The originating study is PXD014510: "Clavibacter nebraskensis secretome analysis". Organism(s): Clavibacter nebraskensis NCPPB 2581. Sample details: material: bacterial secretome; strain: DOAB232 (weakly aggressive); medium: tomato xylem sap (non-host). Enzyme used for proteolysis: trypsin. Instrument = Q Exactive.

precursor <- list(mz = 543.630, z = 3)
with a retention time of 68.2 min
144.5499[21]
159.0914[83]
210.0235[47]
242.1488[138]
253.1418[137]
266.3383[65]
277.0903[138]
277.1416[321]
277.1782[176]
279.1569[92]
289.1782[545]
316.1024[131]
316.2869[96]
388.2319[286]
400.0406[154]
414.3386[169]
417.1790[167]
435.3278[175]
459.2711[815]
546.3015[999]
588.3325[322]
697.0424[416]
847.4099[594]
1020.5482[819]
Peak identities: 388.2319 y4, 459.2711 y5, 546.3015 y6, 847.4099 y8, 242.1488 b3, 159.0914 imm(W)
Suggested sequence: AGLVSLLQDWSAAAAR
ID confidence: 0.90
Calculated monoisotopic mass: 1627.8682 Da; Intensity explained: 42%; Cleavages seen: 5 of 15; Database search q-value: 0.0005; Source protein: Deferrochelatase (CMN_02145, A0AAI8ZJH9); Precursor neutral mass: 1627.868 Da